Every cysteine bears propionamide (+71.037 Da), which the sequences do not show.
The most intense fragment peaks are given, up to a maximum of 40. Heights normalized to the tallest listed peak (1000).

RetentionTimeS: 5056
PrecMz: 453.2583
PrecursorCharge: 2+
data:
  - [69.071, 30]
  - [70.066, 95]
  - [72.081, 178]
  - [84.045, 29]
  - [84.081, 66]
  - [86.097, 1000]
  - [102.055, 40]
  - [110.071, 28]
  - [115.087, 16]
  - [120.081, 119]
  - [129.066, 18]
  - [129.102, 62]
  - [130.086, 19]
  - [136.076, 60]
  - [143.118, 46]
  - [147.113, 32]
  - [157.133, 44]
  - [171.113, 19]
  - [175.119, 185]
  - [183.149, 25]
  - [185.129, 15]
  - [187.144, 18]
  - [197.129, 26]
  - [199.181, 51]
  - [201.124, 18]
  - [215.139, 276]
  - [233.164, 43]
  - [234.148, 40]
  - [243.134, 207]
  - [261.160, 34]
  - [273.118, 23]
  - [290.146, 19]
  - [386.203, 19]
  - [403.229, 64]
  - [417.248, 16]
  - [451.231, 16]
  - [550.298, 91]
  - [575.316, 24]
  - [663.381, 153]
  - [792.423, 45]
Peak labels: immonium E-H2O 84.045 | immonium L/I 86.097 | immonium E 102.055 | immonium F 120.081 | y1 175.119 | a2 215.139 | internal-LF-CO 233.164 | b2 243.134 | internal-LF 261.160 | y2-NH3 273.118 | y2 290.146 | y4 550.298 | y5 663.381 | y6 792.423
Rank 1: LELLFN[Deamidated]R
Confidence in the match: 0.90
Next best: LELFLN[Deamidated]R (0.10)
Modifications: deamidation on N6 | Precursor error: +0.3 ppm | Backbone bonds with an ion: 5 of 6 | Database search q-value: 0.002 | Measured neutral mass: 904.502 Da

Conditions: The study isolates and characterises a virophage (PgVV-14T) that co-infects the alga Phaeocystis globosa together with the giant virus PgV-14T. Proteomics was done on purified viral particles, a virophage-only lysate, and infected versus control cells at early, middle and late infection (4, 6 and 8 h). The sample: method: Q Exactive HF. Cleaved with trypsin. Fragmentation = HCD.